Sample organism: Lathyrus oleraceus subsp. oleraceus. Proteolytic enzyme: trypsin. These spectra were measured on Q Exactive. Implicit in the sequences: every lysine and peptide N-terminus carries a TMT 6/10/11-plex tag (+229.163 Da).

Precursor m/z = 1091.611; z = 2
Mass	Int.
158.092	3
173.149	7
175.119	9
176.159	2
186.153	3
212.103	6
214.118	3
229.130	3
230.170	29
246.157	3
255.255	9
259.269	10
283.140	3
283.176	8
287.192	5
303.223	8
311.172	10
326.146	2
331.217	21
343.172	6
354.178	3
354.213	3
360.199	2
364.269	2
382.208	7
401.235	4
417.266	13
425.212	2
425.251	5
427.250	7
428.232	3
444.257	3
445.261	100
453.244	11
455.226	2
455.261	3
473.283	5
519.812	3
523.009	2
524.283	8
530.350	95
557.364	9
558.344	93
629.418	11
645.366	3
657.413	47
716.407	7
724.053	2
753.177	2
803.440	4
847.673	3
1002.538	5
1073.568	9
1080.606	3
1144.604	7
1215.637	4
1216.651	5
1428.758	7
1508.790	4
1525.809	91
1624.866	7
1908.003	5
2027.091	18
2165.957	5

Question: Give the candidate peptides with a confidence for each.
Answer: {"TNIVPGGVAAAAQSAATLNAR": 0.99}

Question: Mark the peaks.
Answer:
| m/z | ion |
|---|---|
| 445.261 | b2 |
| 530.350 | a3 |
| 558.344 | b3 |
| 1525.809 | y17 |
| 657.413 | b4 |
| 230.170 | intact tag |
| 331.217 | b1 |
| 417.266 | a2 |
| 629.418 | a4 |
| 453.244 | internal-PGGVAA |
| 311.172 | internal-VPGG |
| 1073.568 | y11 |
| 175.119 | y1 |
| 303.223 | a1 |
| 382.208 | internal-PGGVA |
| 427.250 | b2-H2O |
| 1144.604 | y12 |
| 1624.866 | y18 |
| 1428.758 | y16 |
| 716.407 | y7 |
| 212.103 | internal-PGG |
| 343.172 | y3-NH3 |
| 1002.538 | y10 |
| 1216.651 | y13 13C |
| 473.283 | y4 |
| 1508.790 | y17-NH3 |
| 1215.637 | y13 |
| 803.440 | y8 |
| 158.092 | y1-NH3 |
| 214.118 | internal-GGV |
| 645.366 | y6 |
| 229.130 | y2-NH3 |
| 246.157 | y2 |
| 428.232 | b2-NH3 |
| 360.199 | y3 |

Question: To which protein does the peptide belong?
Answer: SMP domain-containing protein (KIW84_063984, A0A9D5A5J4, Pisum sativum), residues 176 to 196.

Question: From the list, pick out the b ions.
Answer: b1, b2, b3 and b4.

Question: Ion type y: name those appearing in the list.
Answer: y1, y2, y3, y4, y6, y7, y8, y10, y11, y12, y13, y16, y17 and y18.